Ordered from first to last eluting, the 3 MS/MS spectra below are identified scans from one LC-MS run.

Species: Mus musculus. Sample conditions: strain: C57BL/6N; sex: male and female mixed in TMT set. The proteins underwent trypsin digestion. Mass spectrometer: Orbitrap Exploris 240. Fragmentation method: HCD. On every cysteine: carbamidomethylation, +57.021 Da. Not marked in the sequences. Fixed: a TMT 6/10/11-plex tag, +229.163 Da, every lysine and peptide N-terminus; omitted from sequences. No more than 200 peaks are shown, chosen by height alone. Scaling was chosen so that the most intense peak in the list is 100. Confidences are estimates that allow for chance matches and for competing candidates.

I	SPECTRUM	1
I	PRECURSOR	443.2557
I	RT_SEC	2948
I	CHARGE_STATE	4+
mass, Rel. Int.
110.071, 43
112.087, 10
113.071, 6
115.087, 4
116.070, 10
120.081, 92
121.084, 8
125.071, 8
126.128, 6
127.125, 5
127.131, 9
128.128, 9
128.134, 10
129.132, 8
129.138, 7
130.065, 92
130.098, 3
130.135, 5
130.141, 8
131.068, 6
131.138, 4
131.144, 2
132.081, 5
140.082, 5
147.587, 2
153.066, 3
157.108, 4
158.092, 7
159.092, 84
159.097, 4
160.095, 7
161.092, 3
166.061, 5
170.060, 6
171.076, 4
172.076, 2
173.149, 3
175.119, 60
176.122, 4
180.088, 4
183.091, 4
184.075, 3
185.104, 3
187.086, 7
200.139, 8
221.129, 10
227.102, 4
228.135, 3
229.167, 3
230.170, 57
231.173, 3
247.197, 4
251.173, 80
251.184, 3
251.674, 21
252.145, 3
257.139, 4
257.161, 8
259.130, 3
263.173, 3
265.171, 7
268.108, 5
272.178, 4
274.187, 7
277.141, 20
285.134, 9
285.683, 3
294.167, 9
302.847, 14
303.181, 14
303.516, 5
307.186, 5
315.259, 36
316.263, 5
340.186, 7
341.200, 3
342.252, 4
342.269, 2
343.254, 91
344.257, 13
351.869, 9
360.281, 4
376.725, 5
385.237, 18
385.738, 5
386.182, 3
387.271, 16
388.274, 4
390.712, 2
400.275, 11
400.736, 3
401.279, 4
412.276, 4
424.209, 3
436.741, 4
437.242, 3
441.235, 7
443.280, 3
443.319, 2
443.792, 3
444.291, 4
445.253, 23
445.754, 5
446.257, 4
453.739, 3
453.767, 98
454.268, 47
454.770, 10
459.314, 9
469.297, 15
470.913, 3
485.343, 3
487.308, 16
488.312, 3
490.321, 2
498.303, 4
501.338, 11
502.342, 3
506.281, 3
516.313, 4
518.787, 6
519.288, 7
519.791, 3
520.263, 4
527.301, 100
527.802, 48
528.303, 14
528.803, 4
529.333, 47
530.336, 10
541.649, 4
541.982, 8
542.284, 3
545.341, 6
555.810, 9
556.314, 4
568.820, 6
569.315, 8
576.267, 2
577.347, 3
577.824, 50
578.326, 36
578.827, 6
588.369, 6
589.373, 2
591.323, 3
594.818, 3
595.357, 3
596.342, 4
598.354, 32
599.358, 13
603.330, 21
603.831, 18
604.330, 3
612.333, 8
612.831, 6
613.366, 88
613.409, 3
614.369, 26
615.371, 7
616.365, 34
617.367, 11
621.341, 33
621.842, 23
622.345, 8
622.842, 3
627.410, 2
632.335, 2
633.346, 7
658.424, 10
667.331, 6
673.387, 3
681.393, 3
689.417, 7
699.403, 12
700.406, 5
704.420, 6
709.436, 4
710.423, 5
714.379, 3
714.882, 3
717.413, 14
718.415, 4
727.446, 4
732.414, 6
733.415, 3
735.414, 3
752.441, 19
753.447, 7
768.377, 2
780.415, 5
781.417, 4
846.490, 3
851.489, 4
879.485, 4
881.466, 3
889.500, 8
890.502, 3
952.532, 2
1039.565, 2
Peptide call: LWSTFHRPELVR (almost certain)
Peak assignments: 175.119: y1 | 274.187: y2 | 387.271: y3 | 516.313: y4 | 613.366: y5 | 307.186: y5^2 | 385.237: y6^2 | 257.161: y6^3 | 453.767: y7^2 | 302.847: y7^3 | 527.301: y8^2 | 351.869: y8^3 | 577.824: y9^2 | 621.341: y10^2 | 714.379: y11^2 | 343.254: b1 | 529.333: b2 | 616.365: b3 | 717.413: b4 | 157.108: y1-18 | 158.092: y1-17 | 498.303: y4-18 | 595.357: y5-18 | 596.342: y5-17 | 752.441: y6-17 | 376.725: y6-17^2 | 889.500: y7-17 | 445.253: y7-17^2 | 518.787: y8-17^2 | 568.820: y9-18^2 | 569.315: y9-17^2 | 612.333: y10-18^2 | 598.354: b3-18 | 699.403: b4-18 | 315.259: a1 | 501.338: a2 | 588.369: a3 | 689.417: a4 | 227.102: PE internal | 257.139: FH-28 internal | 285.134: FH internal | 294.167: HR internal | 340.186: PEL internal | 386.182: TFH internal | 441.235: FHR internal | 520.263: HRPE internal | 542.284: TFHR internal | 110.071: H immonium | 112.087: R-17 immonium | 120.081: F immonium | 159.092: W immonium | 230.170: whole tag | 126.128: tag reporter | 127.125: tag reporter | 127.131: tag reporter | 128.128: tag reporter | 128.134: tag reporter | 129.132: tag reporter | 129.138: tag reporter | 130.135: tag reporter | 130.141: tag reporter | 131.138: tag reporter | 131.144: tag reporter | 121.084: F immonium iso1 | 160.095: W immonium iso1 | 176.122: y1 iso1 | 231.173: whole tag iso1 | 303.181: y7^3 iso1 | 303.516: y7^3 iso2 | 316.263: a1 iso1 | 344.257: b1 iso1 | 385.738: y6^2 iso1 | 388.274: y3 iso1 | 445.754: y7-17^2 iso1 | 446.257: y7-17^2 iso2 | 454.268: y7^2 iso1 | 454.770: y7^2 iso2 | 502.342: a2 iso1 | 519.288: y8-17^2 iso1 | 519.791: y8-17^2 iso2 | 527.802: y8^2 iso1 | 528.303: y8^2 iso2 | 528.803: y8^2 iso3 | 530.336: b2 iso1 | 578.326: y9^2 iso1 | 578.827: y9^2 iso2 | 589.373: a3 iso1 | 599.358: b3-18 iso1 | 612.831: y10-18^2 iso1 | 614.369: y5 iso1 | 615.371: y5 iso2 | 617.367: b3 iso1 | 621.842: y10^2 iso1 | 622.345: y10^2 iso2 | 622.842: y10^2 iso3 | 700.406: b4-18 iso1 | 714.882: y11^2 iso1 | 718.415: b4 iso1 | 753.447: y6-17 iso1 | 890.502: y7-17 iso1

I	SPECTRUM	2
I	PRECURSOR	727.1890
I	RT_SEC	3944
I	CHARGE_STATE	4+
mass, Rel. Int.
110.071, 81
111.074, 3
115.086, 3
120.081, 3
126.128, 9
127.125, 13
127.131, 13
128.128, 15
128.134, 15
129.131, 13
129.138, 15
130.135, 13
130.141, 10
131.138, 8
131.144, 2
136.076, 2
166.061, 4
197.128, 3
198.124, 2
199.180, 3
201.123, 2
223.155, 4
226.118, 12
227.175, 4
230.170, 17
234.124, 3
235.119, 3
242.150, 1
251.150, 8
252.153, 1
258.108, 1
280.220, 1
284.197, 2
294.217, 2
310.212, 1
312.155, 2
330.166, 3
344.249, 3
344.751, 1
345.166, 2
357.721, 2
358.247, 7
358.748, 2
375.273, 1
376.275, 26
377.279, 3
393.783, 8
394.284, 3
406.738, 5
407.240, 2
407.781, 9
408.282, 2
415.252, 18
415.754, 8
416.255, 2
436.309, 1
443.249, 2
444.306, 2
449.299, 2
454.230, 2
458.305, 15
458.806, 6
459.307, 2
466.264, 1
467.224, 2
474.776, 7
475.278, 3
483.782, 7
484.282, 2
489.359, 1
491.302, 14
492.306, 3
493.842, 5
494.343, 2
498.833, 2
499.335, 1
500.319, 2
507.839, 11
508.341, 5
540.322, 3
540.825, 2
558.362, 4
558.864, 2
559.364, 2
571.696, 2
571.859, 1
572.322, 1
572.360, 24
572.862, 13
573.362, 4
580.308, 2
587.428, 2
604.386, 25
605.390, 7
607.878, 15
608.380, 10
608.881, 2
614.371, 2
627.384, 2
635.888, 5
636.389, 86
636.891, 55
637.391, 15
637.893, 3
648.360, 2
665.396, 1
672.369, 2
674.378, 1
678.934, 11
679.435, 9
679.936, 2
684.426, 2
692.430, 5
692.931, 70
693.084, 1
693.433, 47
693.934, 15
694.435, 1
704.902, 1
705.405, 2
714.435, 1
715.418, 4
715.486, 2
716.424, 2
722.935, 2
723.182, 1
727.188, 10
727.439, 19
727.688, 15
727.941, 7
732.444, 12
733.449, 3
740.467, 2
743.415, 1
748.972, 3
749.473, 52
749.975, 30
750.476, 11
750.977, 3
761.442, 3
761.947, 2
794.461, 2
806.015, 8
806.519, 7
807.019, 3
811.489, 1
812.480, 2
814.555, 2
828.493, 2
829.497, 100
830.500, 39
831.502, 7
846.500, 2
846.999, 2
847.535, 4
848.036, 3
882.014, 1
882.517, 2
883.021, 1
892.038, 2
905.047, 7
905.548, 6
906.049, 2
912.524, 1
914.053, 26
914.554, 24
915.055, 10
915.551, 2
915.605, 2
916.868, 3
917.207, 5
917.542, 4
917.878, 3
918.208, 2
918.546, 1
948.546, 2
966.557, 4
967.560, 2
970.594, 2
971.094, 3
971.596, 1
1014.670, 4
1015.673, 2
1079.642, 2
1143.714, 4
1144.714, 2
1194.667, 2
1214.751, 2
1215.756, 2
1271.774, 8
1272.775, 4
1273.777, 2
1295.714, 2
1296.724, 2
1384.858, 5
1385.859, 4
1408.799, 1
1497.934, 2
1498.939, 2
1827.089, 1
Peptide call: KQVTVEAGILLTDLHPQLDK (almost certain)
Peak assignments: 376.275: y1 | 491.302: y2 | 604.386: y3 | 732.444: y4 | 829.497: y5 | 415.252: y5^2 | 966.557: y6 | 483.782: y6^2 | 1079.642: y7 | 540.322: y7^2 | 1194.667: y8 | 1295.714: y9 | 648.360: y9^2 | 1408.799: y10 | 704.902: y10^2 | 761.442: y11^2 | 846.500: y13^2 | 882.014: y14^2 | 587.428: b1 | 294.217: b1^2 | 715.486: b2 | 358.247: b2^2 | 814.555: b3 | 407.781: b3^2 | 915.605: b4 | 458.305: b4^2 | 1014.670: b5 | 507.839: b5^2 | 1143.714: b6 | 572.360: b6^2 | 1214.751: b7 | 607.878: b7^2 | 1271.774: b8 | 636.389: b8^2 | 1384.858: b9 | 692.931: b9^2 | 1497.934: b10 | 749.473: b10^2 | 806.015: b11^2 | 1827.089: b13 | 914.053: b13^2 | 970.594: b14^2 | 693.084: b15^3 | 714.435: y4-18 | 715.418: y4-17 | 357.721: y4-18^2 | 811.489: y5-18 | 406.738: y5-17^2 | 948.546: y6-18 | 474.776: y6-18^2 | 449.299: b4-18^2 | 498.833: b5-18^2 | 627.384: b8-18^2 | 740.467: b10-18^2 | 847.535: b12-18^2 | 905.047: b13-18^2 | 722.935: precursor-17^4 | 727.188: precursor^4 | 198.124: PQ-28 internal | 199.180: IL-28 internal | 201.123: VT internal | 223.155: LH-28 internal | 226.118: PQ internal | 227.175: IL internal | 235.119: HP internal | 242.150: QL internal | 251.150: LH internal | 258.108: EAG internal | 284.197: GIL internal | 312.155: TVE-18 internal | 330.166: TVE internal | 443.249: LLTD internal | 454.230: PQLD internal | 467.224: TDLH internal | 110.071: H immonium | 230.170: whole tag | 126.128: tag reporter | 127.125: tag reporter | 127.131: tag reporter | 128.128: tag reporter | 128.134: tag reporter | 129.131: tag reporter | 129.138: tag reporter | 130.135: tag reporter | 130.141: tag reporter | 131.138: tag reporter | 131.144: tag reporter | 111.074: H immonium iso1 | 252.153: LH internal iso1 | 358.748: b2^2 iso1 | 377.279: y1 iso1 | 407.240: y5-17^2 iso1 | 408.282: b3^2 iso1 | 415.754: y5^2 iso1 | 416.255: y5^2 iso2 | 458.806: b4^2 iso1 | 459.307: b4^2 iso2 | 475.278: y6-18^2 iso1 | 484.282: y6^2 iso1 | 492.306: y2 iso1 | 499.335: b5-18^2 iso1 | 508.341: b5^2 iso1 | 540.825: y7^2 iso1 | 572.862: b6^2 iso1 | 573.362: b6^2 iso2 | 605.390: y3 iso1 | 608.380: b7^2 iso1 | 608.881: b7^2 iso2 | 636.891: b8^2 iso1 | 637.391: b8^2 iso2 | 637.893: b8^2 iso3 | 693.433: b9^2 iso1 | 693.934: b9^2 iso2 | 694.435: b9^2 iso3 | 705.405: y10^2 iso1 | 716.424: y4-17 iso1 | 723.182: precursor-17^4 iso1 | 727.439: precursor^4 iso1 | 727.688: precursor^4 iso2 | 727.941: precursor^4 iso3 | 733.449: y4 iso1 | 749.975: b10^2 iso1 | 750.476: b10^2 iso2 | 750.977: b10^2 iso3 | 761.947: y11^2 iso1 | 806.519: b11^2 iso1 | 807.019: b11^2 iso2 | 830.500: y5 iso1 | 831.502: y5 iso2 | 846.999: y13^2 iso1 | 848.036: b12-18^2 iso1 | 882.517: y14^2 iso1 | 883.021: y14^2 iso2 | 905.548: b13-18^2 iso1 | 906.049: b13-18^2 iso2 | 914.554: b13^2 iso1 | 915.055: b13^2 iso2 | 915.551: b13^2 iso3 | 967.560: y6 iso1 | 971.094: b14^2 iso1 | 971.596: b14^2 iso2 | 1015.673: b5 iso1 | 1144.714: b6 iso1 | 1215.756: b7 iso1 | 1272.775: b8 iso1 | 1273.777: b8 iso2 | 1296.724: y9 iso1 | 1385.859: b9 iso1 | 1498.939: b10 iso1

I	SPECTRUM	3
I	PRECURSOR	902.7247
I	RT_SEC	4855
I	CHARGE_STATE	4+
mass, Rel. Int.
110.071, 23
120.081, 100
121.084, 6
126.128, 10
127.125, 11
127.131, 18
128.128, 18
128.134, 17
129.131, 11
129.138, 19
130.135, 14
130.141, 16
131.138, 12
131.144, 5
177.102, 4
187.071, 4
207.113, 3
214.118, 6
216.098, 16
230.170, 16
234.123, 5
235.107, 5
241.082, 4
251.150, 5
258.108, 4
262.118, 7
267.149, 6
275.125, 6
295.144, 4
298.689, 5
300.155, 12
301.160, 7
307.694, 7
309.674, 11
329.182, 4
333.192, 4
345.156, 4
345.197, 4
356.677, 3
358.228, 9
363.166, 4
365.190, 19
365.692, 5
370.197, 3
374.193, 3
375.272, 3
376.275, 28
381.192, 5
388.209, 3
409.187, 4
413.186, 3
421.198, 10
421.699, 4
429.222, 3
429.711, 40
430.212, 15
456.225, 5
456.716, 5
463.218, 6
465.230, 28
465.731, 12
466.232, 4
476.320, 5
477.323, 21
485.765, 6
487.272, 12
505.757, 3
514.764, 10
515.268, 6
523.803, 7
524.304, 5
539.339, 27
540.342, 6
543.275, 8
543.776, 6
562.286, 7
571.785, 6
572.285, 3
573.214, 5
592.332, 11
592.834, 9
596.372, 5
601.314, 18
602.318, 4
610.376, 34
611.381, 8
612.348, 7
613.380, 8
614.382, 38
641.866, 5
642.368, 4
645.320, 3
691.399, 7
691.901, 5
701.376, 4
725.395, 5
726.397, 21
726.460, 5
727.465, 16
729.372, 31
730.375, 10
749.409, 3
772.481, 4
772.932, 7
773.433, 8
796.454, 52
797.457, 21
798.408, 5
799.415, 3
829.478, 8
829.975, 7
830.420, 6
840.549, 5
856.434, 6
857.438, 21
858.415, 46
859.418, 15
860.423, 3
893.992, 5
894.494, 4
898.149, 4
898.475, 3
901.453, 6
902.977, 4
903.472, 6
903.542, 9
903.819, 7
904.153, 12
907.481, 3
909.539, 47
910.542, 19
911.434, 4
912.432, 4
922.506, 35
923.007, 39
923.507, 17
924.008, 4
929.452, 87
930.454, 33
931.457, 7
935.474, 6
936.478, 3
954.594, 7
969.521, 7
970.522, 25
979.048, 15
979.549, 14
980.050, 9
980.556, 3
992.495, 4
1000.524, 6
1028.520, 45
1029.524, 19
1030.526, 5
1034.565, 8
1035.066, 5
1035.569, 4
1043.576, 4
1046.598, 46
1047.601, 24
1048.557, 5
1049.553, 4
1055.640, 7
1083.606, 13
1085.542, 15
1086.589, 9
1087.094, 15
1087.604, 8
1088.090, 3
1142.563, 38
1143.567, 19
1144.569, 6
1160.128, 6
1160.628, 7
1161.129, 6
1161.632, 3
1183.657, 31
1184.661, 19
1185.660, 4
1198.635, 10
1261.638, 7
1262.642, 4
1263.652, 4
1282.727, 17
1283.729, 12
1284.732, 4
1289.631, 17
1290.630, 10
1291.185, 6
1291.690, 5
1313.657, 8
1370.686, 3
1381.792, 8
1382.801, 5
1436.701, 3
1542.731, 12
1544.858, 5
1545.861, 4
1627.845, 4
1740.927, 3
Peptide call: QENQEAVGGFFSQIGELYVVHHLWAYK (almost certain)
Peak assignments: 376.275: y1 | 539.339: y2 | 610.376: y3 | 796.454: y4 | 909.539: y5 | 1046.598: y6 | 523.803: y6^2 | 1183.657: y7 | 592.332: y7^2 | 1282.727: y8 | 641.866: y8^2 | 1381.792: y9 | 691.399: y9^2 | 1544.858: y10 | 772.932: y10^2 | 829.478: y11^2 | 893.992: y12^2 | 922.506: y13^2 | 979.048: y14^2 | 1086.589: y16^2 | 1160.128: y17^2 | 358.228: b1 | 487.272: b2 | 601.314: b3 | 729.372: b4 | 858.415: b5 | 929.452: b6 | 1028.520: b7 | 1085.542: b8 | 1142.563: b9 | 1289.631: b10 | 1436.701: b11 | 1034.565: y15-17^2 | 911.434: b6-18 | 701.376: a4 | 830.420: a5 | 901.453: a6 | 1000.524: a7 | 1261.638: a10 | 187.071: GE internal | 207.113: FS-28 internal | 214.118: VGG internal | 216.098: SQ internal | 235.107: FS internal | 251.150: HL internal | 258.108: QE internal | 262.118: GGF internal | 267.149: FF-28 internal | 275.125: HH internal | 295.144: FF internal | 300.155: EAV internal | 329.182: SQI internal | 345.156: FSQ-18 internal | 363.166: FSQ internal | 374.193: VHH internal | 388.209: HHL internal | 409.187: GGFF internal | 463.218: GELY internal | 110.071: H immonium | 120.081: F immonium | 230.170: whole tag | 126.128: tag reporter | 127.125: tag reporter | 127.131: tag reporter | 128.128: tag reporter | 128.134: tag reporter | 129.131: tag reporter | 129.138: tag reporter | 130.135: tag reporter | 130.141: tag reporter | 131.138: tag reporter | 131.144: tag reporter | 121.084: F immonium iso1 | 524.304: y6^2 iso1 | 540.342: y2 iso1 | 592.834: y7^2 iso1 | 602.318: b3 iso1 | 611.381: y3 iso1 | 642.368: y8^2 iso1 | 691.901: y9^2 iso1 | 730.375: b4 iso1 | 773.433: y10^2 iso1 | 797.457: y4 iso1 | 829.975: y11^2 iso1 | 859.418: b5 iso1 | 860.423: b5 iso2 | 894.494: y12^2 iso1 | 910.542: y5 iso1 | 912.432: b6-18 iso1 | 923.007: y13^2 iso1 | 923.507: y13^2 iso2 | 924.008: y13^2 iso3 | 930.454: b6 iso1 | 931.457: b6 iso2 | 979.549: y14^2 iso1 | 980.050: y14^2 iso2 | 980.556: y14^2 iso3 | 1029.524: b7 iso1 | 1030.526: b7 iso2 | 1035.066: y15-17^2 iso1 | 1035.569: y15-17^2 iso2 | 1047.601: y6 iso1 | 1087.094: y16^2 iso1 | 1087.604: y16^2 iso2 | 1143.567: b9 iso1 | 1144.569: b9 iso2 | 1160.628: y17^2 iso1 | 1161.129: y17^2 iso2 | 1161.632: y17^2 iso3 | 1184.661: y7 iso1 | 1185.660: y7 iso2 | 1262.642: a10 iso1 | 1263.652: a10 iso2 | 1283.729: y8 iso1 | 1284.732: y8 iso2 | 1290.630: b10 iso1 | 1382.801: y9 iso1 | 1545.861: y10 iso1